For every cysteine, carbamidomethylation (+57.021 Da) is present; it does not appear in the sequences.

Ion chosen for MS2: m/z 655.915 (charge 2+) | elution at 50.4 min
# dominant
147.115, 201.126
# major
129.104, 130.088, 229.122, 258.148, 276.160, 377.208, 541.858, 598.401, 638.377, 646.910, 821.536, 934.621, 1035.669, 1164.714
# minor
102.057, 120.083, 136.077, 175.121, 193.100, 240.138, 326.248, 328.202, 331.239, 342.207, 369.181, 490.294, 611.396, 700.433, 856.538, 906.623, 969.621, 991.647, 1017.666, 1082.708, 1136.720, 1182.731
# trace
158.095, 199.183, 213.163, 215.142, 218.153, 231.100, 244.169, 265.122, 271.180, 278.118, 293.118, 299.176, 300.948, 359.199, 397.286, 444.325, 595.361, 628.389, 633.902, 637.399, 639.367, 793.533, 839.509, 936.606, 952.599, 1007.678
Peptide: DIILRPIITEK
Est. probability: 99%
PTMs: none | Molecular formula: C60H107N15O17 | Calculated mass: 1309.7969 Da | Intensity explained: 75% | Bonds covered: 9 of 10 | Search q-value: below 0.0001
Identified fragments: 102.057 = Imm-E; 129.104 = y1-H2O; 130.088 = y1-NH3; 147.115 = y1; 201.126 = a2; 215.142 = int. IT; 229.122 = b2; 231.100 = int. TE; 258.148 = y2-H2O; 276.160 = y2; 342.207 = b3; 359.199 = y3-H2O; 377.208 = y3; 490.294 = y4; 541.858 = y9²⁺; 598.401 = y10²⁺; 611.396 = b5; 646.910 = p-H2O²⁺; 700.433 = y6; 821.536 = b7; 839.509 = y7-NH3; 856.538 = y7; 906.623 = a8; 934.621 = b8; 952.599 = y8-NH3; 969.621 = y8; 1007.678 = a9; 1017.666 = b9-H2O; 1035.669 = b9; 1082.708 = y9; 1136.720 = a10; 1164.714 = b10

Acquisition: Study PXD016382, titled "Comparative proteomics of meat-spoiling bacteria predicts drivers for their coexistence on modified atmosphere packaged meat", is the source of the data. Sample conditions: material: bacterial cells; medium: meat simulation medium; time: exponential growth phase. Proteins were cut into peptides with trypsin. Precursors were fragmented using HCD; instrument: Q Exactive HF-X.